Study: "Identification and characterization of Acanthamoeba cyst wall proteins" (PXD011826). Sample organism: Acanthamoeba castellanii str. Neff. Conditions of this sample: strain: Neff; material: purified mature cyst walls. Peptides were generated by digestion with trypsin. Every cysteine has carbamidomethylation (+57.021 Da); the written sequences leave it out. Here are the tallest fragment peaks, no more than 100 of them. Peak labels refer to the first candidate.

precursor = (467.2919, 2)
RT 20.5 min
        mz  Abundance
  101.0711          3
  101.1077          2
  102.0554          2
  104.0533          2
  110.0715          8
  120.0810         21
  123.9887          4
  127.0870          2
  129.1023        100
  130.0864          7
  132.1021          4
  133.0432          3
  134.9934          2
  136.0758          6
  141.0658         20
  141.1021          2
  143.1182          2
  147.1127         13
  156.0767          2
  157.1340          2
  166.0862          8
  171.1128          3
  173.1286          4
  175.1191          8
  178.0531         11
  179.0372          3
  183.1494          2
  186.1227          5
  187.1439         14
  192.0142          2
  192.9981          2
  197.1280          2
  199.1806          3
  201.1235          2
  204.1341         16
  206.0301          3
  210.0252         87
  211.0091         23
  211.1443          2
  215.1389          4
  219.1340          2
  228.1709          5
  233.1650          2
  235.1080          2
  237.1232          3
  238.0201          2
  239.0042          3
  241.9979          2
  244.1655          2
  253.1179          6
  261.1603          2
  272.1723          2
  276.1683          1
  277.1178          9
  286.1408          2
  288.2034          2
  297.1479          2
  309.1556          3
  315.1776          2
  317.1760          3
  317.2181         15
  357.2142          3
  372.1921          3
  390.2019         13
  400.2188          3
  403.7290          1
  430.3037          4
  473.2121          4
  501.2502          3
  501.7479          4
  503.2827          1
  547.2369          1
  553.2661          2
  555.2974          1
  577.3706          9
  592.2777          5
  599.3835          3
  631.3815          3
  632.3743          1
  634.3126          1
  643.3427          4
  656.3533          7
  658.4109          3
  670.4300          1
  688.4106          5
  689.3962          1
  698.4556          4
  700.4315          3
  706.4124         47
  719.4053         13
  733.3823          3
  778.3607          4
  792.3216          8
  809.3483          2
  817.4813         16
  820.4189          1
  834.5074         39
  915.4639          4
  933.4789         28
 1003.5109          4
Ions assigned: y1 (147.1127), y2 (204.1341), y3 (317.2181), y4 (430.3037), y5 (577.3706), y6 (706.4124), y7 (834.5074), b2 (228.1709), b3 (357.2142), y1-H2O (129.1023), y1-NH3 (130.0864), y2-H2O (186.1227), y7-NH3 (817.4813), b2-NH3 (211.1443), int EFI-H2O (372.1921), int EFI (390.2019), int EFII (503.2827), immonium K (101.1077), immonium E (102.0554), immonium F (120.0810)
Sequence: VKEFIIGK, 99%
Modified residues: none
Calculated monoisotopic mass: 932.5695 Da
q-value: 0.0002
Protein match: Protein translation factor, putative (ACA1_374520, L8GHP9)
Species: Acanthamoeba castellanii
Residues whose order the peaks leave open: none